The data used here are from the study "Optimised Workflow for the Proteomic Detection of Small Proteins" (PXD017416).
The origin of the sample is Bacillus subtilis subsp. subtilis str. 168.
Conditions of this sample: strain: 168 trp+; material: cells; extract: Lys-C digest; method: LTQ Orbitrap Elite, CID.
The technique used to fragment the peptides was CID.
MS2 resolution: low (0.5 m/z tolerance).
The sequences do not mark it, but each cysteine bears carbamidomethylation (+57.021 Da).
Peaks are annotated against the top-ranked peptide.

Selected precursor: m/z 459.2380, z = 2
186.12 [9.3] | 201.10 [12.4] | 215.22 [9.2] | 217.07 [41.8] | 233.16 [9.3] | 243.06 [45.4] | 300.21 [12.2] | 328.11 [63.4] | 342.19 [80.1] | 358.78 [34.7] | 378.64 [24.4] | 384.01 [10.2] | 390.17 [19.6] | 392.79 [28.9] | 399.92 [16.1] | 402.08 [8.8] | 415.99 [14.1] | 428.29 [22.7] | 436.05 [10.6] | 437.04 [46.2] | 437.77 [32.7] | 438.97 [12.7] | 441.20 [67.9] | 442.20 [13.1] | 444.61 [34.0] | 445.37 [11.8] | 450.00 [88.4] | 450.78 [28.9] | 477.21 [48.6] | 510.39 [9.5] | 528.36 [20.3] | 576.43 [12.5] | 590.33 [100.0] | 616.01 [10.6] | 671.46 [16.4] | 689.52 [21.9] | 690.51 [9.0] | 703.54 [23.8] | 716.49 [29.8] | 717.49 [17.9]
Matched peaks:
390.17: y(4)+
477.21: y(5)+
590.33: y(6)+
328.11: b(3)+
441.20: b(4)+
528.36: b(5)+
201.10: a(2)+
300.21: a(3)+
450.00: prec-H2O++
442.20: b(4)+ isotope
Possible identities:
- [Carbamyl]-ANVLSGGEK (0.90)
Elemental formula: C37H64N12O15; Theoretical neutral mass: 916.4614 Da; Precursor mass error: +0.0 ppm; Cleavages seen: 3 of 8; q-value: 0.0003; Taxon: Bacillus subtilis; Residues whose order the peaks leave open: A1-V3, G6-K9